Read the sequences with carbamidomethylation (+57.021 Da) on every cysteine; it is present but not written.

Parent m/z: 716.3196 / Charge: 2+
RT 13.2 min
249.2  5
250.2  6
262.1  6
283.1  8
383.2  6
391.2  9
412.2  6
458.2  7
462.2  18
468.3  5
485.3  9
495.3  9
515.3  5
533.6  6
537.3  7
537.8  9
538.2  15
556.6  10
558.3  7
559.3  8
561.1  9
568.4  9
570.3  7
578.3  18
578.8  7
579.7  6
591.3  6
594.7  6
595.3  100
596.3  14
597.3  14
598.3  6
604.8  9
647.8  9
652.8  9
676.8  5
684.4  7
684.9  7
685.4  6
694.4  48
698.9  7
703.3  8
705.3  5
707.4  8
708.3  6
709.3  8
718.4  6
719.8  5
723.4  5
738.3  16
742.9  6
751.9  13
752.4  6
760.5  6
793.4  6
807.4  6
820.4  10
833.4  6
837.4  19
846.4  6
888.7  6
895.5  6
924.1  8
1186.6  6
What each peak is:
* 595.3 = y_4+
* 694.4 = y_5+ +V
* 793.4 = y_6+ +V
* 391.2 = b_3+ +FEN
* 538.2 = b_4+ +M(+15.99)
* 738.3 = b_6+ +TV
* 837.4 = b_7+ +V
* 820.4 = b_7-NH3+
* 249.2 = a_2+
* 578.3 = y_4-NH3+ or y_9++
* 707.4 = prec-H2O++
* 596.3 = y_4+ M+1
Candidates:
1. FENM(+15.99)TVVPYCR (very strong)
Backbone bonds with an ion: 5 of 10
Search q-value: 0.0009
Taxon: Saccharomyces cerevisiae
Residues whose order the peaks leave open: F1-N3, P8-R11

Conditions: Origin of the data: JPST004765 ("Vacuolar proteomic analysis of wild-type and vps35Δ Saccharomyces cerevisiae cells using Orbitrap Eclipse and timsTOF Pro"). The sample comes from Saccharomyces cerevisiae. Sample details: strain: BY4741; material: isolated vacuoles; genotype: wild type; time: stationary phase. Cleavage enzyme: trypsin. Fragment m/z values are accurate only to about 0.5.